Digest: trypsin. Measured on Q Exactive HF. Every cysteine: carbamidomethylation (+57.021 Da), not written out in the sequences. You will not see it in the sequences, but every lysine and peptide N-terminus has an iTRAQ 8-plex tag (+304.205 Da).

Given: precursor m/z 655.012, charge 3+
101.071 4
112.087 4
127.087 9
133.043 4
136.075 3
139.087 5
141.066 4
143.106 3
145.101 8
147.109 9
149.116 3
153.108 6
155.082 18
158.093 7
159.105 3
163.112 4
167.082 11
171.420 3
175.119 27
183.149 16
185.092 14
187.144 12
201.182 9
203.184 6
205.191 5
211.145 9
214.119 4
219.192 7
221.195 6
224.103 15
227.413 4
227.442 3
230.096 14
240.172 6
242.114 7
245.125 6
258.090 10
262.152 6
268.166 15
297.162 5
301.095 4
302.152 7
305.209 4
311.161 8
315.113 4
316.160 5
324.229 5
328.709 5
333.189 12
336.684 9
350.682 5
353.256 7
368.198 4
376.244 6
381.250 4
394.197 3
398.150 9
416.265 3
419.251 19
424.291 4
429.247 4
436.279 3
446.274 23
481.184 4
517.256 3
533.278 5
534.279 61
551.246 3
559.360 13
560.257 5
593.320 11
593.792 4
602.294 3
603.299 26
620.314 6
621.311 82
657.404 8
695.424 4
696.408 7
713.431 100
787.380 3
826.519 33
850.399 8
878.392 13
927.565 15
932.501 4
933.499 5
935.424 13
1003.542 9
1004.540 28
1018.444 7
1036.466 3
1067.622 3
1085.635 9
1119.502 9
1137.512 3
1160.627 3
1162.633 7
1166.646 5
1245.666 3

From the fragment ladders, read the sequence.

Precursor at m/z 655.012 and 3+, hence neutral mass 1962.014 Da.

y ladder from the C-terminus, baseline water + proton = 19.018:
y1 175.119: +156.101 = R
y2 262.152: +87.033 = S
y3 333.189: +71.037 = A
y4 446.274: +113.085 = L/I
y5 559.360: +113.086 = L/I
y7 713.431: +154.071 = a gap, perhaps G + P
y8 826.519: +113.088 = L/I
y9 927.565: +101.046 = T
y11 1085.635: +158.070 = a gap, perhaps A + S, or G + T
y12 1245.666: +160.031 = C(+57.02)
The whole peptide (MH+) lies 717.36 above the last y ion, matching residues left unassigned

Reading from the N-terminal end, the b series starts at a proton (1.007):
b1 419.251: +418.244 = N with the terminal +304.21
b2 534.279: +115.028 = D
b3 621.311: +87.032 = S
b5 878.392: +257.081 = a gap, perhaps C(+57.02) + P
b6 935.424: +57.032 = G
b7 1036.466: +101.042 = T
b8 1137.512: +101.046 = T

Between the cleavages of b 621.311 and y 1245.666, by the precursor mass: 97.05 = P

So far the sequence reads NDSPCGTTL(154.071 Da)LLASR, with masses in place of the unread parts. Mass does not tell L from I, so L stands for either.

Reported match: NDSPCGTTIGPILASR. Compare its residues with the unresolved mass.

Gap 154.071 -> GP (154.074)
The whole peptide comes to 1962.015 Da, against 1962.014 measured.

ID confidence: 99%
Fragment ions: y1 175.119; y2 262.152; y3 333.189; y4 446.274; y5 559.360; y6 2+ 328.709; y7 713.431; y8 826.519; y9 927.565; y11 1085.635; y12 1245.666; b1 419.251; b2 534.279; b3 621.311; b5 878.392; b6 935.424; b7 1036.466; b8 1137.512; y1-NH3 158.093; y2-NH3 245.125; y3-NH3 316.160; y4-NH3 429.247; y7-H2O 695.424; y7-NH3 696.408; y11-H2O 1067.622; b2-NH3 517.256; b3-H2O 603.299; b8-H2O 1119.502; a3 593.320; int GP-CO 127.087; int GP 155.082; int SP-H2O 167.082; int PI-CO 183.149; int SP 185.092; int PI 211.145; int PC-CO 230.096; int PC 258.090; int IGP 268.166; int PCG 315.113; int PIL 324.229; int IGPI 381.250; immonium R-NH3 112.087; immonium C(cam) 133.043